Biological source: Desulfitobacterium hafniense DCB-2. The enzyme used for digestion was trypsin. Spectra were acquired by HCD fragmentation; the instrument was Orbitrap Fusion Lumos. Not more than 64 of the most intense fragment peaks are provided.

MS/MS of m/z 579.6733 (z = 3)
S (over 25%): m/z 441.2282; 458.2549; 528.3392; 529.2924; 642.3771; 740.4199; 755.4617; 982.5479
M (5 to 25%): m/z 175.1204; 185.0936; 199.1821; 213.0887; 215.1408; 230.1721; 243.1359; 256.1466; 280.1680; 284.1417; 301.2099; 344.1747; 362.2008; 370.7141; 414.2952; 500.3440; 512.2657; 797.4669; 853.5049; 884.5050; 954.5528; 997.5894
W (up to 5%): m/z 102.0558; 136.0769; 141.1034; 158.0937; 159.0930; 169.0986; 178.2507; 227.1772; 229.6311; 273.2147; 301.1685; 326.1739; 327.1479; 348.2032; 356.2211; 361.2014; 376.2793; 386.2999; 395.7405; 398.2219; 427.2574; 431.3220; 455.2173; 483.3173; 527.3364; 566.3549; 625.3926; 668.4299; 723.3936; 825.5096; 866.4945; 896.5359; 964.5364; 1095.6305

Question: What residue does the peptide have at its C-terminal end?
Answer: Residue: arginine (R).

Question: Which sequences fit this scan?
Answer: [+229.1629]-ALNPDLEIIAPWR (0.99)

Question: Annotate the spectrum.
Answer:
528.34	b3
740.42	b5
642.38	y5
529.29	y4
982.55	b7
755.46	y6
458.25	y3
441.23	y3-NH3
414.30	b2
884.51	y7
213.09	PD internal
175.12	y1
301.21	b1
853.50	b6
284.14	PW internal
243.14	LE internal
344.17	y2-NH3
512.27	y4-NH3
997.59	y8
230.17	whole tag
500.34	a3
215.14	LE-CO internal
256.15	PW-CO internal
185.09	PD-CO internal
954.55	a7
199.18	II-CO internal
159.09	imm(W)
273.21	a1
386.30	a2
326.17	PDL internal
866.49	y7-H2O
102.06	imm(E)
361.20	y2
1095.63	b8
723.39	b5-NH3
158.09	y1-NH3
229.63	y3^2
825.51	a6
964.54	b7-H2O
141.10	AP-CO internal
169.10	AP internal
455.22	PDLE internal
227.18	II internal
427.26	EIIA internal
625.39	b4
356.22	LEI internal

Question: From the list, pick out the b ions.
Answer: b1, b2, b3, b4, b5, b6, b7 and b8.

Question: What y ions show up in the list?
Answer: y1, y2, y3, y4, y5, y6, y7 and y8.

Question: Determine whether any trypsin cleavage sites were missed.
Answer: Zero missed sites.

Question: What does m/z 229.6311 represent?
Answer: mz=229.6311; ion=y3^2; description=the last 3 residues (PWR), charge 2+